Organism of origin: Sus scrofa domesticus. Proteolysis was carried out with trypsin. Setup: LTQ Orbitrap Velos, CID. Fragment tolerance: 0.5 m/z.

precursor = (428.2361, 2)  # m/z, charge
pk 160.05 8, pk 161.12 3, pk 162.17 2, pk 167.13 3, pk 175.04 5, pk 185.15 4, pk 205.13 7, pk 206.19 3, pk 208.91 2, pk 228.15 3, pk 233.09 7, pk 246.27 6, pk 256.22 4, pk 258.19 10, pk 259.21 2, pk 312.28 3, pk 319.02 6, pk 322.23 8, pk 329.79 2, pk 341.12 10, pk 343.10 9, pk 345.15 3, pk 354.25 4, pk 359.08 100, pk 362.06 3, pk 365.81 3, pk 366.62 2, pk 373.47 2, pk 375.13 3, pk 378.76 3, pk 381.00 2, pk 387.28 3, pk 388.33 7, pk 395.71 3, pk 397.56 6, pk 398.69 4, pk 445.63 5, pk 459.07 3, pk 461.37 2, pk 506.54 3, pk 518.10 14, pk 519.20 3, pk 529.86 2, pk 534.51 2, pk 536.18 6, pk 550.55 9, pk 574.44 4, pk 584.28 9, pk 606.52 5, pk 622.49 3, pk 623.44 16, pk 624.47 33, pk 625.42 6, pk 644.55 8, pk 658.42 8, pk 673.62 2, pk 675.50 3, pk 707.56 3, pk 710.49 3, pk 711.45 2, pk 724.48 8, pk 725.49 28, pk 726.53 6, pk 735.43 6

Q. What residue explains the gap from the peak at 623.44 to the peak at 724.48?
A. That is a gap of 101.04, so it matches threonine (T) (residue mass 101.05).

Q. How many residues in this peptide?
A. Length: 7 residues.

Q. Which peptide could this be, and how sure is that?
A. MTYTLVK - 0.90

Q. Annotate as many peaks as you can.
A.
- y2, 246.27
- y5, 623.44
- y6, 724.48
- b2, 233.09
- a2, 205.13

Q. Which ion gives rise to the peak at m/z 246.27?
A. That's y2 at m/z 246.27, in other words the last 2 residues (VK), charge 1+.

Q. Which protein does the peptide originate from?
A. Zonadhesin (ZAN, Q28983), residues 1992 to 1998; number of other genes with the same peptide: 8.

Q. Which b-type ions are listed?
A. b2.